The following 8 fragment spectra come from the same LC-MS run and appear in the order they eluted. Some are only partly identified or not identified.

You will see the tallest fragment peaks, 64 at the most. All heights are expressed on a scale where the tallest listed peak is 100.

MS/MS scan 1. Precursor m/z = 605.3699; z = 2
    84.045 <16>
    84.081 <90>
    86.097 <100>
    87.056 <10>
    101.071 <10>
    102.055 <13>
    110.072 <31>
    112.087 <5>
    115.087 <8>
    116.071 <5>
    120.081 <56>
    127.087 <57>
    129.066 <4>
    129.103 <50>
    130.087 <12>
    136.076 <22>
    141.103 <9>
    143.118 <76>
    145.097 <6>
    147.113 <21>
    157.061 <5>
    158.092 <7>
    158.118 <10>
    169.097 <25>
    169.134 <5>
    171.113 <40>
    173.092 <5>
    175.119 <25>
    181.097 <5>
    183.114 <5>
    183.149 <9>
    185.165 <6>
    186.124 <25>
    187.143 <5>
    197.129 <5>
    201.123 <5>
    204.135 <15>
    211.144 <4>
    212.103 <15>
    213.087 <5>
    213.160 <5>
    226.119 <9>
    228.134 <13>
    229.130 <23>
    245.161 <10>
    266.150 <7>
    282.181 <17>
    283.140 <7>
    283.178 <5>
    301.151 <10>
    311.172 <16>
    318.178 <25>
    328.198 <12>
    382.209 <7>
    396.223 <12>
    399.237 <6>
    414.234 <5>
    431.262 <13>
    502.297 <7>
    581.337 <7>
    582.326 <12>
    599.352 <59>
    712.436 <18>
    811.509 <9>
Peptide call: not identified

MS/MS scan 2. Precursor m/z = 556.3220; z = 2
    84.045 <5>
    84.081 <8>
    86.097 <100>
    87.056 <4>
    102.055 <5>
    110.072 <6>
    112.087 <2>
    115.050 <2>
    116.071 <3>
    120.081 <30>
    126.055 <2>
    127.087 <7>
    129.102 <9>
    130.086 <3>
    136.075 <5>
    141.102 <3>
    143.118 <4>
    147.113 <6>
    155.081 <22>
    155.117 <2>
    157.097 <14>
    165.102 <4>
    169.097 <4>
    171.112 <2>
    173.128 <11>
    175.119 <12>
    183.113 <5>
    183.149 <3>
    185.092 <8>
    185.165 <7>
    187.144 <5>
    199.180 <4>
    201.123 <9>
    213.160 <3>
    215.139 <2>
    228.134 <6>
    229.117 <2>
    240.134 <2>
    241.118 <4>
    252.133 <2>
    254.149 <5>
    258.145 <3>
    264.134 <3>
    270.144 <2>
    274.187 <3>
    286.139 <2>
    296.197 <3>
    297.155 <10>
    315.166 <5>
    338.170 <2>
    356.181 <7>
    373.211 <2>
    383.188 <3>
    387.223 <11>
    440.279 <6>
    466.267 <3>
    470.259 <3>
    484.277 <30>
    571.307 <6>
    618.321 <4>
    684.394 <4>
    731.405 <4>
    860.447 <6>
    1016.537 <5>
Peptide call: GGLSIISPPE(me)K (prob. 75%); or none of these (prob. 25%)
Explained peaks: Imm-L/I 86.10, y4+ 484.28, SP-CO internal 157.10, y3+ 387.22, LS-CO internal 173.13, b4-H2O+ 297.16, LS internal 201.12, y1-H2O+ 129.10, Imm-K-NH3 84.08, SP internal 185.09, y5+ 571.31, y1+ 147.11, b3+ 228.13, LS-H2O internal 183.11, b4+ 315.17, GL-CO internal 143.12, a2+ 87.06, PE(me) internal 241.12, y6+ 684.39, y1-NH3+ 130.09, y4-H2O+ 466.27, GLS internal 258.15, GL internal 171.11, b2+ 115.05, GLS-H2O internal 240.13, PPE(me) internal 338.17

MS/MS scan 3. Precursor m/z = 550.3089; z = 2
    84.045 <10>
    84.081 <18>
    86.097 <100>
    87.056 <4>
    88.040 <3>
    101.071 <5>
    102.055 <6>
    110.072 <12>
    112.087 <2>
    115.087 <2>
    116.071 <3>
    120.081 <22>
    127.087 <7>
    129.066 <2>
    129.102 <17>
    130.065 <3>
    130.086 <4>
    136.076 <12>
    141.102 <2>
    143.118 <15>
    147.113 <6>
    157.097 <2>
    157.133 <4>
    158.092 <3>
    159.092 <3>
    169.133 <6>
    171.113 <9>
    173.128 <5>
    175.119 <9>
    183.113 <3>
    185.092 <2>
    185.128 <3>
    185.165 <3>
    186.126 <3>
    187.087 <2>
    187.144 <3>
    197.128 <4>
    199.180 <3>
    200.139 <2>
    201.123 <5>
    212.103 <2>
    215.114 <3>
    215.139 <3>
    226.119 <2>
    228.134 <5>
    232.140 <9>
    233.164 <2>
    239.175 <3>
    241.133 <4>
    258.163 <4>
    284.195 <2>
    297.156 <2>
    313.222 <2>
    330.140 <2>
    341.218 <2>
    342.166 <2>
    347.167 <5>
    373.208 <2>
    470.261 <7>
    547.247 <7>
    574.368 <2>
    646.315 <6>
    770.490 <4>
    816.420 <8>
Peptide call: GIIGLVAED(cam)R (prob. 70%); or none of these (prob. 30%)
Explained peaks: Imm-L/I 86.10, a2+ 143.12, Imm-E-H2O 84.05, b2+ 171.11, y1+ 175.12, y7+ 816.42, y4+ 547.25, y5+ 646.32, Imm-E 102.06, y2+ 347.17, y1-NH3+ 158.09, b3+ 284.20, b4+ 341.22, Imm-R-NH3 112.09, a4+ 313.22, y2-NH3+ 330.14

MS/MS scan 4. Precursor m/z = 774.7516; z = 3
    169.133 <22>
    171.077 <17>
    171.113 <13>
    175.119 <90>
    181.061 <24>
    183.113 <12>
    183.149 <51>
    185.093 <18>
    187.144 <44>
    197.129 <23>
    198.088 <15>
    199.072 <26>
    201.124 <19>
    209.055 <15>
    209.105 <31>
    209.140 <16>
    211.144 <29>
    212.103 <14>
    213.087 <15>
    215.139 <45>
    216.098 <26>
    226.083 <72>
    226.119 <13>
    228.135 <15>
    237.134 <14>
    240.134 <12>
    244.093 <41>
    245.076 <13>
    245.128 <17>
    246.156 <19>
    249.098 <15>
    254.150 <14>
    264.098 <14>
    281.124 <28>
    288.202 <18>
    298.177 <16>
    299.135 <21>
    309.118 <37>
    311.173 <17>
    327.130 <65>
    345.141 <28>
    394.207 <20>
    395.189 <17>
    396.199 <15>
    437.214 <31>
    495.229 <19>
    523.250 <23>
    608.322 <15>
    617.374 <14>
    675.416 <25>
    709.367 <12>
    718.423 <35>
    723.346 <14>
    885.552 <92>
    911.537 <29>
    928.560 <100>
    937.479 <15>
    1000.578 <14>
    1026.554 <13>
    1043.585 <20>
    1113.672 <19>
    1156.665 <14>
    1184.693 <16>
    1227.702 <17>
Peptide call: ENTLTLGTQHALDPLTTVK(carb)AR (prob. 90%)
Matched intensity: 37%
Explained peaks: y8+ 928.56, y1+ 175.12, b2-H2O+ 226.08, b3-H2O+ 327.13, b2+ 244.09, y6+ 718.42, HALD internal 437.21, y8-NH3+ 911.54, b3+ 345.14, a2+ 216.10, y9+ 1043.59, y2+ 246.16, y11+ 1227.70, y5+ 617.37, y10+ 1156.67, y9-NH3+ 1026.55

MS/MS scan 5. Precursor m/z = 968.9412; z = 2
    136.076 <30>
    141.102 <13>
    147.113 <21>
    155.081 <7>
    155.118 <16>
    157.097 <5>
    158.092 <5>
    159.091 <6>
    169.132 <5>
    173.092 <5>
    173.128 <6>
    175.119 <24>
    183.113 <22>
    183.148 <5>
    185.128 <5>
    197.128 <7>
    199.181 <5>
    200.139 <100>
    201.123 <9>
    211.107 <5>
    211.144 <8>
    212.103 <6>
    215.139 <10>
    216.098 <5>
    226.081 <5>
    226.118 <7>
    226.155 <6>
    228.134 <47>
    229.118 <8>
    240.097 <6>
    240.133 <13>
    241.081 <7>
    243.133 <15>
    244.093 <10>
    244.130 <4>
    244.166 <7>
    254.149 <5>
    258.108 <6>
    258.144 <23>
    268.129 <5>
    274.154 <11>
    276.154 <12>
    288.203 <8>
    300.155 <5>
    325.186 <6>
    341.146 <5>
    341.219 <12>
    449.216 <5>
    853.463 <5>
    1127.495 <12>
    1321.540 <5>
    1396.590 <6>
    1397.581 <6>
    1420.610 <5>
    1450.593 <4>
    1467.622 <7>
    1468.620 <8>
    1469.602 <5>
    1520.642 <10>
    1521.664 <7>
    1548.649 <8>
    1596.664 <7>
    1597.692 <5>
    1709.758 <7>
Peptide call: NILEASFNTDYEEIEK and a sodium ion in place of a proton (+21.982 Da), position not fixed by the fragments (prob. 90%)
Explained peaks: a2+ 200.14, b2+ 228.13, Imm-Y 136.08, y2-H2O+ 258.14, y1+ 147.11, LE internal 243.13, y2+ 276.15, b3+ 341.22, b10+ 1127.50, LE-CO internal 215.14, a13+ 1520.64, b13+ 1548.65, y12+ iso1 1468.62, y14+ 1709.76, y12+ 1467.62, y13+ 1596.66, y11+ 1396.59, NT internal 216.10, b2-NH3+ 211.11, y12-NH3+ 1450.59

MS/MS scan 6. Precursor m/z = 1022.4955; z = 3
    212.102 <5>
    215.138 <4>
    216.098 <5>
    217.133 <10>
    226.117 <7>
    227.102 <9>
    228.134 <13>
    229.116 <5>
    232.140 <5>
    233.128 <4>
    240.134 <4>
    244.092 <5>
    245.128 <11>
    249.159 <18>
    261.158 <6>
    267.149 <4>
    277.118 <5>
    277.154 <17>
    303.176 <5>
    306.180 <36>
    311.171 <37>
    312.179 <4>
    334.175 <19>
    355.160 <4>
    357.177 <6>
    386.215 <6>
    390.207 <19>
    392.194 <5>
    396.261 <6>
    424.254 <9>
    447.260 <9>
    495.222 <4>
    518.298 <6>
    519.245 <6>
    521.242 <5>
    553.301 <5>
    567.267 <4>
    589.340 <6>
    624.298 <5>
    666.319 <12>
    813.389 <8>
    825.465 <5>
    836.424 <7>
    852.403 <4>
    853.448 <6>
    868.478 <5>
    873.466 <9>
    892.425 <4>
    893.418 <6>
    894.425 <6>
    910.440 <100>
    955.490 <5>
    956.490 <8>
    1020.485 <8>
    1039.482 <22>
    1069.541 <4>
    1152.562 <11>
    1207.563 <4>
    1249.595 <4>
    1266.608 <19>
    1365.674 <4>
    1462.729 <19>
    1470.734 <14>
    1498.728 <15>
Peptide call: (cam)-LYIAAFHM(ox)PPSSGSAPVNLEPFFESAGR (prob. 70%); or none of these (prob. 30%)
Explained peaks: y8+ 910.44, PVN internal 311.17, a2+ 306.18, y9+ 1039.48, b2+ 334.18, y4+ 390.21, y13+ 1462.73, y11+ 1266.61, YI-CO internal 249.16, YI internal 277.15, NL internal 228.13, y6+ 666.32, y10+ 1152.56, PF internal 245.13, PF-CO internal 217.13, EP internal 227.10, PVNL internal 424.25, b7+ 873.47, b3+ 447.26, b8+ 1020.49, y7+ 813.39, b8-CH4SO+ 956.49, y5+ 519.25, b4+ 518.30, b5+ 589.34, y8-NH3+ iso1 894.43, y8-NH3+ 893.42, NLE internal 357.18, EPFF internal 521.24, y2+ 232.14, y3+ 303.18, FE internal 277.12, GSA internal 216.10, PFF internal 392.19, y11-NH3+ 1249.60, y12+ 1365.67, y8-H2O+ 892.43

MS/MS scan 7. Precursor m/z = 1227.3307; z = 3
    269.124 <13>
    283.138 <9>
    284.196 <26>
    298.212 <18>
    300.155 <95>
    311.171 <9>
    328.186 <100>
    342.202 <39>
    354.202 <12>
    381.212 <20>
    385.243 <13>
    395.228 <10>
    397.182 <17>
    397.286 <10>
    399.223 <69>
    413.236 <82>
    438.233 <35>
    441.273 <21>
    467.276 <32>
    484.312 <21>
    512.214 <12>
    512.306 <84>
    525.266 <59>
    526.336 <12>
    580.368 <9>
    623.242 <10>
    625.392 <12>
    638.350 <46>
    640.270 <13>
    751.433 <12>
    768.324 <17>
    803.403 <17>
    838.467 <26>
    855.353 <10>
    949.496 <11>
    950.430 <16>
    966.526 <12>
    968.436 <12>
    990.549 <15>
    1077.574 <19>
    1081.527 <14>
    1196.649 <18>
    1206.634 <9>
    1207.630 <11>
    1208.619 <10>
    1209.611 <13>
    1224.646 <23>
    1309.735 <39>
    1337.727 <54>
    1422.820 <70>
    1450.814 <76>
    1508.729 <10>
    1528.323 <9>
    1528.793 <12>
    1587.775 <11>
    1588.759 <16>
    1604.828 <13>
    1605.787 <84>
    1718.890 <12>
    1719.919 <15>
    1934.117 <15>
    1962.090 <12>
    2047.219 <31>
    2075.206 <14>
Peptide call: VLDLAIPVNRPGQIQSFLLPGNQN(deam)QQSILSGFSK (prob. 50%); or VLDLAIPVNRPGQIQSFLLPGNQNQ(deam)QSILSGFSK (prob. 20%); or VLDLAIPVNRPGQIQSFLLPGN(deam)QNQQSILSGFSK (prob. 10%); or VLDLAIPVNRPGQIQSFLLPGNQ(deam)NQQSILSGFSK (prob. 5%)
The doubt is over which residue is modified.
Explained peaks (best match): b3+ 328.19, DLA internal 300.16, y15+ 1605.79, b5+ 512.31, y5+ 525.27, y6+ 638.35, LDL internal 342.20, y4+ 438.23, PVNR internal 467.28, y8+ 838.47, a5+ 484.31, b4+ 441.27, y3+ 381.21, LAI internal 298.21, PGNQ internal 397.18, y15++ 803.40, y15-NH3+ 1588.76, a18+ 1934.12, b19+ 2075.21, PGN internal 269.12, y11+ 1209.61, PGNQN(deam)Q internal 640.27, b18+ 1962.09, y7+ 751.43, b6+ 625.39, y16+ 1718.89, y9+ 966.53, y15-H2O+ 1587.78, y9-NH3+ 949.50, y14+ 1508.73, y6-NH3++ 311.17, PGQ internal 283.14

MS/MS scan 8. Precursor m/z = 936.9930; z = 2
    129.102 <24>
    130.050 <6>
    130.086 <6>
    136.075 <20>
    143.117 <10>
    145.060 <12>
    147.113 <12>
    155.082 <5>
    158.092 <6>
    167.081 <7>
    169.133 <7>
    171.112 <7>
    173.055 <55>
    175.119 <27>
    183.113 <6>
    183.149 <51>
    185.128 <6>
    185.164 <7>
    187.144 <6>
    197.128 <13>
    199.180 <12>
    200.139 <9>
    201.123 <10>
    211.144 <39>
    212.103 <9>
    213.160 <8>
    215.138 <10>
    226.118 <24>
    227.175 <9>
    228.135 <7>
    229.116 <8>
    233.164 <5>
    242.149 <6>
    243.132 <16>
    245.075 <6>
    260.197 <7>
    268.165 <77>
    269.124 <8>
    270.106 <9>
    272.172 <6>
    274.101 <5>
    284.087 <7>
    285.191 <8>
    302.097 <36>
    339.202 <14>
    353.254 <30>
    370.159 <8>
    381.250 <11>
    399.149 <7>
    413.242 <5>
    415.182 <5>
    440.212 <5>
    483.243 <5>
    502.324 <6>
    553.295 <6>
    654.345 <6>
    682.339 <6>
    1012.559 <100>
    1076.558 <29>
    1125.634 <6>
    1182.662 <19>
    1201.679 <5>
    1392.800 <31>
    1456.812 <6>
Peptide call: GDELPLGIPQLM(ox)MALTR with an M+2 precursor (prob. 40%); or GDELPLGIPQLMM(ox)ALTR with an M+2 precursor (prob. 30%); or none of these (prob. 30%)
The doubt is over which residue is modified.
Explained peaks (best match): y9-CH4SO+ 1012.56, PLG internal 268.17, b2+ 173.06, b3+ 302.10, y13-CH4SO+ 1392.80, y9+ 1076.56, y1+ 175.12, y11-CH4SO+ 1182.66, IPQ internal 339.20, a2+ 145.06, LPLG internal 381.25, b3-H2O+ 284.09, b7+ 682.34, a7+ 654.35, y1-NH3+ 158.09, a3+ 274.10, b4+ 415.18

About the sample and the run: Proteolysis: trypsin. The fragments were produced by HCD.